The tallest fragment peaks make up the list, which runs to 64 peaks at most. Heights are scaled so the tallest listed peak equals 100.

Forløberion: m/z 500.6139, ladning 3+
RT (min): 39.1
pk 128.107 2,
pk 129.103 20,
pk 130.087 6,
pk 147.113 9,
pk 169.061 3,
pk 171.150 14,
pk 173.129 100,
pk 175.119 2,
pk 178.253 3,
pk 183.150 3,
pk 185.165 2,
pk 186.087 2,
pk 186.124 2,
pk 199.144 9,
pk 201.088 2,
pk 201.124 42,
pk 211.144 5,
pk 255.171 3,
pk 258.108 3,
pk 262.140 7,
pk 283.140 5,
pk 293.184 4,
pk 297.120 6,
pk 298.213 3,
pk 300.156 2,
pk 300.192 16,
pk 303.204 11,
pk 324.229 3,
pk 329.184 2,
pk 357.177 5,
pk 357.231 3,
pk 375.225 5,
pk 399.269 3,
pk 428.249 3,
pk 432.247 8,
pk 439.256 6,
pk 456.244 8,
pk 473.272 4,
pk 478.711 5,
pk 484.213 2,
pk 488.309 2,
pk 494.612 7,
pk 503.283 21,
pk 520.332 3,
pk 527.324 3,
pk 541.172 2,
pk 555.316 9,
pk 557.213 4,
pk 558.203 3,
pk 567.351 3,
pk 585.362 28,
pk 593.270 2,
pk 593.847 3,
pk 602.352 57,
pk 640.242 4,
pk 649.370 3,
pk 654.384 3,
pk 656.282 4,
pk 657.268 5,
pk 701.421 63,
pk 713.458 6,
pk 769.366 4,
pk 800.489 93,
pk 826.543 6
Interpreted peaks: 585.36 y5, 129.10 y1-H2O, 147.11 y1, 262.14 y2, 494.61 prec-H2O+++, 713.46 y6, 826.54 y7, 130.09 y1-NH3, 297.12 b3-NH3, 657.27 b6-NH3, 375.23 y3, 293.18 y5++, 769.37 b7-H2O, 656.28 b6-H2O, 557.21 b5-H2O, 558.20 b5-NH3, 593.85 y10++, 567.35 y5-H2O, 169.06 b2-NH3, 520.33 y9++, 357.23 y6++, 649.37 y11-NH3++, 488.31 y4, 186.09 b2
Match: QGQM(+15.99)NVLKPLIDK
Est. probability: 99%
Alternative assignments: none close
Precursor error: +1.4 ppm
Share of listed intensity explained: 22%
Backbone bonds with an ion: 10 of 12
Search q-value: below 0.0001
Neutral mass: 1498.820 Da

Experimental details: Organism of origin: Moorella thermoacetica ATCC 39073. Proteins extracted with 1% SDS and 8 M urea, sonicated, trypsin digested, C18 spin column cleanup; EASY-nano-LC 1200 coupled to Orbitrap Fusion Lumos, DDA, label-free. Sample conditions: strain: ATCC 39073. Digestion enzyme: trypsin. MS instrument: Orbitrap Fusion Lumos | fragmentation: HCD.